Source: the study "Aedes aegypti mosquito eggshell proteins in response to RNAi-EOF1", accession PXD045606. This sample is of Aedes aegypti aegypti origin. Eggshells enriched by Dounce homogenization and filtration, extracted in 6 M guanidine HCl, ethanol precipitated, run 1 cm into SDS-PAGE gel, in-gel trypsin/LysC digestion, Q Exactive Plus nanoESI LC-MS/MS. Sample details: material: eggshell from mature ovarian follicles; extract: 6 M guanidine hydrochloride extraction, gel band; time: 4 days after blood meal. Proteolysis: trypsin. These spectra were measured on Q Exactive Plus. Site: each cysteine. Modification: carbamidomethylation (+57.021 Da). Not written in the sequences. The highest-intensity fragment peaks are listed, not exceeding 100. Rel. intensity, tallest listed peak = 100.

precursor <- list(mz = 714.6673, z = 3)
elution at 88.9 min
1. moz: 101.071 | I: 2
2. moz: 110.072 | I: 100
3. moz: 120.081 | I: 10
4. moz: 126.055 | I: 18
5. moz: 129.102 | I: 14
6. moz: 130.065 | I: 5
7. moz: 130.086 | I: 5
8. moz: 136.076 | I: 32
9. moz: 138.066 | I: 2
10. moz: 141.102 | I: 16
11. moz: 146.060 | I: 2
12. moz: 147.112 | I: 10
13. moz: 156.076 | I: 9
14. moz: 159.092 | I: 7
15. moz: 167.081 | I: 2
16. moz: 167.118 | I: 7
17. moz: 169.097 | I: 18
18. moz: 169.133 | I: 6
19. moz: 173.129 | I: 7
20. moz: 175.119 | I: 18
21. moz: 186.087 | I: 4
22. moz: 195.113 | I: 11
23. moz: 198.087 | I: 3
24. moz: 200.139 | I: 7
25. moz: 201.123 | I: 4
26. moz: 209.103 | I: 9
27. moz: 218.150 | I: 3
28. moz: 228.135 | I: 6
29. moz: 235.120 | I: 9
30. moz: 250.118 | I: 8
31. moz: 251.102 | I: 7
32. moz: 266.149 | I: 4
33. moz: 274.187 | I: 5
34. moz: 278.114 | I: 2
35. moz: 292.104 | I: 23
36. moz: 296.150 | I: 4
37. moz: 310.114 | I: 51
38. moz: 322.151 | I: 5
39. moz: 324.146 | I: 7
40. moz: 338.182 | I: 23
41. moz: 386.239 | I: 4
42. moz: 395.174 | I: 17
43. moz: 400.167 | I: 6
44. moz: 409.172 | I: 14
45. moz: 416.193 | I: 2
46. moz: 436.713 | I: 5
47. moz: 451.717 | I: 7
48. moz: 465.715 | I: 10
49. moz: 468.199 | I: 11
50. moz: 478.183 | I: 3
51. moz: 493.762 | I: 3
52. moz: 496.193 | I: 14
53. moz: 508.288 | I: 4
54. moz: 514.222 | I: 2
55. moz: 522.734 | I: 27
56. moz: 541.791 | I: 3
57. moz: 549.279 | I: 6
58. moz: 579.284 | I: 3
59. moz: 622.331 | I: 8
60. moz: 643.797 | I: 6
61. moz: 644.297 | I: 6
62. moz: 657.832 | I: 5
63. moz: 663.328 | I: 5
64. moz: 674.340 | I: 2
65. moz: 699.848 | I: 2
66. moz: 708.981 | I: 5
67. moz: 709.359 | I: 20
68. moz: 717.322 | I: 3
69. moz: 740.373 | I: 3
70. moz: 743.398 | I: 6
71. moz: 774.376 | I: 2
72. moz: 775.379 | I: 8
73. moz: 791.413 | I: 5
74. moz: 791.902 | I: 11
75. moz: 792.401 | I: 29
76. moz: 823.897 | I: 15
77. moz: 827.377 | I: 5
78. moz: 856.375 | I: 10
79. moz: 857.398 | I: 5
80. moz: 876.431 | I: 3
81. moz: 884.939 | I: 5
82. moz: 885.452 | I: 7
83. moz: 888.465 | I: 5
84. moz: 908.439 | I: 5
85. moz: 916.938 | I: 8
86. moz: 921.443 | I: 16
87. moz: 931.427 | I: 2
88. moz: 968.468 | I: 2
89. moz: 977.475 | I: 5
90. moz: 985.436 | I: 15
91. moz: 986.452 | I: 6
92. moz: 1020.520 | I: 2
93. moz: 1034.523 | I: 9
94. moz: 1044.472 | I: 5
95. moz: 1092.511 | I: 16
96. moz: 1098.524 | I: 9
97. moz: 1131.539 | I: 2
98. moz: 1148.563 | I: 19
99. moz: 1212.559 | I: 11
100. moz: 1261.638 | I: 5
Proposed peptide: GDHWPSHLNLEM[+15.9949]SNAYVR (99%)
Modified residues: oxidation on M12 | Formula: C93H136N28O29S | Backbone bonds with an ion: 13 of 17 | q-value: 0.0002 | Source protein: Uncharacterized protein (110678777, A0A6I8U4P4) | Species: Aedes aegypti | Precursor neutral mass: 2140.980 Da | Order not fixed by the main ion series: G1-H3, S6-H7, A15-Y16
Ion assignments: 110.072 is immonium H | 136.076 is immonium Y | 159.092 is immonium W | 175.119 is y1 | 186.087 is internal NA | 200.139 is internal LN-CO | 228.135 is internal LN | 274.187 is y2 | 292.104 is b3-H2O | 296.150 is internal HW-CO | 310.114 is b3 | 322.151 is internal PSH | 324.146 is internal HW | 338.182 is internal SHL | 400.167 is b7-H2O^2 | 409.172 is b7^2 | 465.715 is b8^2 | 468.199 is a4 | 478.183 is b4-H2O | 496.193 is b4 | 508.288 is y4 | 514.222 is b9-NH3^2 | 522.734 is b9^2 | 549.279 is internal PSHLN | 579.284 is b10^2 | 622.331 is y5 | 643.797 is b11^2 | 644.297 is b11^2 isotope | 663.328 is y11^2 | 708.981 is parent-NH3^3 | 709.359 is y6 | 717.322 is b12^2 | 775.379 is y13^2 | 791.902 is y14-CH4SO^2 | 792.401 is y7-CH4SO | 823.897 is y14^2 | 884.939 is y15-CH4SO^2 | 916.938 is y15^2 | 921.443 is y8-CH4SO | 985.436 is y8 | 1034.523 is y9-CH4SO | 1044.472 is b9 | 1098.524 is y9 | 1148.563 is y10-CH4SO | 1212.559 is y10